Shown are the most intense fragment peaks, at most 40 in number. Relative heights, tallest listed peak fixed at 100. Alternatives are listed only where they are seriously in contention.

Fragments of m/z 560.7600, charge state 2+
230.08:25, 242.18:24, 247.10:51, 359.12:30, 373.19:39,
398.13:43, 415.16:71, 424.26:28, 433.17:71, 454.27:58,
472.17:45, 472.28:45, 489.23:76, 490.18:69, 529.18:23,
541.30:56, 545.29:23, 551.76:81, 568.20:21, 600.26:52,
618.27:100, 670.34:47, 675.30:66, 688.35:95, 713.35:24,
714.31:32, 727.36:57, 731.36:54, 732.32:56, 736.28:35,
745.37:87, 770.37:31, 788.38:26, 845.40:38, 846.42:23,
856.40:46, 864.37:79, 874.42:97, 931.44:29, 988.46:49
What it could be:
1) [Acetyl]-TLKSSEGEGGN: confident
PTMs: acetylation on the N-terminus | Formula: C44H73N13O21 | Monoisotopic mass: 1119.5044 Da | Precursor mass error: +0.9 ppm | Source protein: 55 kDa erythrocyte membrane protein (Mpp1, P70290) | Neutral mass: 1119.505 Da | Stretches of unproven order: S5-E6
Annotation:
230.08:25 y3-NH3+, 242.18:24 unassigned, 247.10:51 y3+, 359.12:30 y4-NH3+, 373.19:39 b7++,
398.13:43 unassigned, 415.16:71 y5-H2O+, 424.26:28 unassigned, 433.17:71 y5+, 454.27:58 b4-H2O+,
472.17:45 unassigned, 472.28:45 b4+, 489.23:76 y10++, 490.18:69 unassigned, 529.18:23 unassigned,
541.30:56 b5-H2O+, 545.29:23 unassigned, 551.76:81 parent-H2O++, 568.20:21 unassigned, 600.26:52 unassigned,
618.27:100 unassigned, 670.34:47 b6-H2O+, 675.30:66 unassigned, 688.35:95 b6+, 713.35:24 unassigned,
714.31:32 unassigned, 727.36:57 b7-H2O+, 731.36:54 unassigned, 732.32:56 unassigned, 736.28:35 y8+,
745.37:87 b7+, 770.37:31 unassigned, 788.38:26 unassigned, 845.40:38 unassigned, 846.42:23 a8+,
856.40:46 b8-H2O+, 864.37:79 y9+, 874.42:97 b8+, 931.44:29 b9+, 988.46:49 b10+

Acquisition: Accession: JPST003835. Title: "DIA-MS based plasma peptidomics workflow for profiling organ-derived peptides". Taxon: Mus musculus. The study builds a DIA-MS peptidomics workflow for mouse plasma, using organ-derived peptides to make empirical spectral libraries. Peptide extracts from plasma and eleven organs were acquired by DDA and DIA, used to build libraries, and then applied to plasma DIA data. Digestion: none; peptides measured without protease treatment. Spectrometer: timsTOF HT.